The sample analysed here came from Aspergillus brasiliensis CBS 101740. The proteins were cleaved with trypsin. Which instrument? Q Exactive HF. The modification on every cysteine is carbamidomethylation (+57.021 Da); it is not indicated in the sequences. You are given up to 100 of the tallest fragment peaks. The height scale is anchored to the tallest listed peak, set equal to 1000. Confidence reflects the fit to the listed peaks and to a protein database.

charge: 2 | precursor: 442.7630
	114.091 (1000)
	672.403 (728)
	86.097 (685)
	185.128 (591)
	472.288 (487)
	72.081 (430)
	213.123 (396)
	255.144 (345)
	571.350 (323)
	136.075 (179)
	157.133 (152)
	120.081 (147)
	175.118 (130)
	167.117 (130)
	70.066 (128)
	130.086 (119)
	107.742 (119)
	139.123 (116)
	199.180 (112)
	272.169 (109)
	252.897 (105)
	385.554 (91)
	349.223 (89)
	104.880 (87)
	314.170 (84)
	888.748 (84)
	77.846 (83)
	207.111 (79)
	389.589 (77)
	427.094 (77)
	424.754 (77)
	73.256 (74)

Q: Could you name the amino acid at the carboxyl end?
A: Arginine, R.

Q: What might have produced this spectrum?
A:
1) ALEVSIPR | firm, 99%

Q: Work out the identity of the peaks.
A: {"Imm-P": 70.066, "Imm-V": 72.081, "Imm-L/I": 86.097, "a2": 157.133, "b2-H2O": 167.117, "y1": 175.118, "b2": 185.128, "y2-NH3": 255.144, "y2": 272.169, "b3": 314.170, "y4": 472.288, "y5": 571.350}

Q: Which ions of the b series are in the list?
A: b2 and b3.

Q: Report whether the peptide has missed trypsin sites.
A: No.

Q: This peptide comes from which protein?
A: Ras-GEF domain-containing protein (ASPBRDRAFT_192166, A0A1L9UWA3), residues 258 to 265.